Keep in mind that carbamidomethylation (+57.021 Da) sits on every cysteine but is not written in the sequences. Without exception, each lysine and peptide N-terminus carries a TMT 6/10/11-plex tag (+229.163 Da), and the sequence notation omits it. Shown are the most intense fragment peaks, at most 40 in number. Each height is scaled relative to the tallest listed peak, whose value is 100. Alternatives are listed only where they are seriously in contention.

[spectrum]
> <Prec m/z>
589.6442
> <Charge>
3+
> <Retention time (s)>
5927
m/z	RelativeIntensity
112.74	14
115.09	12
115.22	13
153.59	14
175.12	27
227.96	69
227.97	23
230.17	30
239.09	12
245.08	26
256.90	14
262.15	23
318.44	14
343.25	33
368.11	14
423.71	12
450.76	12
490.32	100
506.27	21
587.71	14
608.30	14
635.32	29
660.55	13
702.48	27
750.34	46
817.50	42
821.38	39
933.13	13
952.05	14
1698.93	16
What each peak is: 175.12: y1 +R | 262.15: y2 +S | 506.27: y4 +ML | 635.32: y5 +E | 750.34: y6 +D | 821.38: y7 +A | 343.25: b1 +L | 490.32: b2 +F | 702.48: b4 +VL | 817.50: b5 +D | 245.08: internal DE | 230.17: whole tag
Peptide call: LFVLDEADEMLSR [99%]
Theoretical neutral mass: 1765.9123 Da; Precursor mass error: -0.9 ppm; Share of listed intensity explained: 59%; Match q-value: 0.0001

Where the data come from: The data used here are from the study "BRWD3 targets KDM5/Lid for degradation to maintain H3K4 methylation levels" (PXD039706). The biological source of the sample is Drosophila melanogaster. Experimental condition: material: embryos; time: 18-24 h after egg laying; extract: anti-HA immunoprecipitation; mixed conditions: BRWD3-HA IP and Oregon-R control IP, 3 replicates each. enzyme=trypsin. Fragmentation: HCD; instrument: Orbitrap Fusion.